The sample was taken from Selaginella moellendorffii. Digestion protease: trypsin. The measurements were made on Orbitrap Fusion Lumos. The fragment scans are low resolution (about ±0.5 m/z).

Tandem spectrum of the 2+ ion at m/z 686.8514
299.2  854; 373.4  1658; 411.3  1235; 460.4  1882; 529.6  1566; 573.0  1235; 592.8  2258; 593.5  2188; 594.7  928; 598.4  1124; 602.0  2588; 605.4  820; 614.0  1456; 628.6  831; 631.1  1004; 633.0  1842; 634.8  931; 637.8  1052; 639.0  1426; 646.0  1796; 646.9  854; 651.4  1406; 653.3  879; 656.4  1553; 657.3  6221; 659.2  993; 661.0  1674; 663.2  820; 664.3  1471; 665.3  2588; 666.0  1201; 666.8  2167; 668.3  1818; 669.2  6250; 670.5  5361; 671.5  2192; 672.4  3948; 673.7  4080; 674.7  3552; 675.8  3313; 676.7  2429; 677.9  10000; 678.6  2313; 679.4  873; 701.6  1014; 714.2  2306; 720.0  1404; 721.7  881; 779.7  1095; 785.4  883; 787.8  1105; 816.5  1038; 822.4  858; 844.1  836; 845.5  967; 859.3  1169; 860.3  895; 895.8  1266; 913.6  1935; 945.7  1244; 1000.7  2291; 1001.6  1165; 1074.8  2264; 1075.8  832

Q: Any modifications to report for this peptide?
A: No reportable modification.

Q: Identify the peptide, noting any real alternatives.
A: AVQEEDKLSPEK
Assignment confidence: high, 99%
Other possibilities: none close

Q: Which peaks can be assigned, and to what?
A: 373.4 -> y3; 460.4 -> y4; 701.6 -> y6; 816.5 -> y7; 945.7 -> y8; 1074.8 -> y9; 602.0 -> y10++; 299.2 -> b3; 672.4 -> b6; 913.6 -> b8; 411.3 -> b4-NH3; 677.9 -> precursor-H2O++; 1075.8 -> y9 13C

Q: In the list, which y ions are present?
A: y3, y4, y6, y7, y8, y9 and y10.

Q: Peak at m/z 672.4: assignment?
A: Peak at m/z 672.4, assigned b6: the first 6 residues (AVQEED), charge 1+.